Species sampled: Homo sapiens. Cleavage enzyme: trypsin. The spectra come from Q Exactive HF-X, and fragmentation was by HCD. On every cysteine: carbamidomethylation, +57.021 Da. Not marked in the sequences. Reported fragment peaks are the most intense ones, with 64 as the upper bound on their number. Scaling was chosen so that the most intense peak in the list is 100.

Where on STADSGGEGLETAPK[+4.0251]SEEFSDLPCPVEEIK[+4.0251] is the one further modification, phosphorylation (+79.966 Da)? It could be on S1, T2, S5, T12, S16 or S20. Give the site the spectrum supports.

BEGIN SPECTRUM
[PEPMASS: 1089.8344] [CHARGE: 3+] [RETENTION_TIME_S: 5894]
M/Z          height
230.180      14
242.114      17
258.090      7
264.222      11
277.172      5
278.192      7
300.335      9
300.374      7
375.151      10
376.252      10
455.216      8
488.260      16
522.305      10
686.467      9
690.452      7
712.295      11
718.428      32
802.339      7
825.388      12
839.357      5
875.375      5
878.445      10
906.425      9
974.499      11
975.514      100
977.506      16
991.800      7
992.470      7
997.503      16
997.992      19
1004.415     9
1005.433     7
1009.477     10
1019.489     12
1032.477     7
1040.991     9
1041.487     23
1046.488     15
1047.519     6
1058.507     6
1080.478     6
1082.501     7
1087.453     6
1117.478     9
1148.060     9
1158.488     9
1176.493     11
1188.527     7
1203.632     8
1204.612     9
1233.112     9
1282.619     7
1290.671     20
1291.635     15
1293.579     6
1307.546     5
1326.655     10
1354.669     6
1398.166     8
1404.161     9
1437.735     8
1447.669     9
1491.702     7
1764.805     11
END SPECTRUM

S16 carries the modification: STADSGGEGLETAPK[+4.0251]S[+79.9663]EEFSDLPCPVEEIK[+4.0251]. Putting the modification on S16 matches y17++ at 1046.488 and b13 at 1176.493; putting it on T12 does not. What is seen for y11 at 1290.671 and y12 at 1437.735 fits S16 and does not fit S20. Putting the modification on S16 matches b11 at 1004.415, y17++ at 1046.488 and b13 at 1176.493; putting it on S5 does not.

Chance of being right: 95%
Peaks accounted for:
PK[+4.0251] internal: 230.180
b3-H2O: 242.114
PC internal: 258.090
y2: 264.222
b4: 375.151
PVEE internal: 455.216
y8++: 488.260
y4: 522.305
PCPVEE internal: 712.295
y6: 718.428
b10: 875.375
y7: 878.445
y8: 975.514
y17-H3PO4++: 997.503
b11: 1004.415
y17++: 1046.488
b12-H2O: 1087.453
y20-H3PO4++: 1148.060
b13-H2O: 1158.488
b13: 1176.493
y20-NH3++: 1188.527
y10: 1203.632
y21-H3PO4++: 1204.612
y22-H3PO4++: 1233.112
y11: 1290.671
y25-H3PO4++: 1354.669
y26-H3PO4++: 1398.166
y12: 1437.735
y15-H3PO4: 1764.805